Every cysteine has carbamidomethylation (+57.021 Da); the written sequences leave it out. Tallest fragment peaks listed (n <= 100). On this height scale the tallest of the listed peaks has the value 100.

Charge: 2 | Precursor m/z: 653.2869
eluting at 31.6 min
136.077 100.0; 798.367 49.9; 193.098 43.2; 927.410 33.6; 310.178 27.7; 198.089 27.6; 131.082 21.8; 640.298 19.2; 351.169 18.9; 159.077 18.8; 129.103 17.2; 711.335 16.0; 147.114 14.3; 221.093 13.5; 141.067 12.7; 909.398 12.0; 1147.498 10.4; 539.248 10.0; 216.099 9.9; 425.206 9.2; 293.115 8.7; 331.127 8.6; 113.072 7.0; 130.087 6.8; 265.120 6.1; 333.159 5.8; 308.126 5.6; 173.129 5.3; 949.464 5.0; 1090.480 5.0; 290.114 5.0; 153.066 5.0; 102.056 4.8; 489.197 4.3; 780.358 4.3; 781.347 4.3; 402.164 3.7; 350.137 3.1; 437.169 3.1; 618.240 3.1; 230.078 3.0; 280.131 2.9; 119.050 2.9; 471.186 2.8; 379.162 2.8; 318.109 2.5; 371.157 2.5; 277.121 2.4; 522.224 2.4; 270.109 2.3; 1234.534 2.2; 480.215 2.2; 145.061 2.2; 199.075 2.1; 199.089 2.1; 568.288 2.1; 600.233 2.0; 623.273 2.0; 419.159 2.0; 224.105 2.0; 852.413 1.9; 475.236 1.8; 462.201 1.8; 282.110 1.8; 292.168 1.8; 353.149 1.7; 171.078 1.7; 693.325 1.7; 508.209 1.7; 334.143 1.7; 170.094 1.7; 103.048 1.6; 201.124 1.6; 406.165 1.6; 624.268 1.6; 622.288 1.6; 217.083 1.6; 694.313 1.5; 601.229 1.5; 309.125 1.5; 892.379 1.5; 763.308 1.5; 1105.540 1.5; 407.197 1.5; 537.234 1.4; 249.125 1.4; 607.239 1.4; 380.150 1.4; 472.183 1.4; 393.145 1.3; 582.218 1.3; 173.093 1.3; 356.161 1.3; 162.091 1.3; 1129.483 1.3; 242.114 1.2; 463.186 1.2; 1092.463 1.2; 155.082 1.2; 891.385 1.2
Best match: ASGYESATNDYK
Confidence in the match: confident
Molecular formula: C55H80N14O23
Monoisotopic mass: 1304.5521 Da
Precursor mass error: +5.5 ppm
Bond coverage: 11 of 11
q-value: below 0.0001
Source protein: pH-responsive protein 2 (PHR2, O13318)
Position in protein: 239-250
What each peak is:
mz,ion
136.08,imm Y
798.37,y7
193.10,internal-GY-CO
927.41,y8
310.18,y2
198.09,b3-H2O
131.08,a2
640.30,y5
351.17,a4
159.08,b2
129.10,y1-H2O
711.34,y6
147.11,y1
221.09,internal-GY
141.07,b2-H2O
909.40,y8-H2O
1147.50,y10
539.25,y4
216.10,b3
425.21,y3
293.12,internal-YE
331.13,internal-TND
130.09,y1-NH3
265.12,internal-YE-CO
308.13,internal-SGY
1090.48,y9
290.11,internal-SGY-H2O
102.06,imm E
780.36,y7-H2O
781.35,y7-NH3
402.16,internal-ATND
350.14,internal-GYE
437.17,internal-SGYE
230.08,internal-ND
379.16,b4
522.22,y4-NH3
1234.53,y11
480.22,a5
145.06,internal-SG
199.08,internal-ES-H2O
623.27,y5-NH3
292.17,y2-H2O
693.33,y6-H2O
508.21,b5
622.29,y5-H2O
217.08,internal-ES
694.31,y6-NH3
407.20,y3-H2O
537.23,y9-NH3²⁺
380.15,internal-YES
393.15,internal-NDY
173.09,internal-AT
1129.48,y10-H2O
155.08,internal-AT-H2O

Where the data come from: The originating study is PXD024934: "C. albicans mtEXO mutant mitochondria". The sample was prepared from Candida albicans. Recorded for this sample: material: isolated mitochondria; extract: FASP trypsin digest. Protein digestion was performed with trypsin. The mass spectrometer used was LTQ Orbitrap Elite, with HCD as the fragmentation method.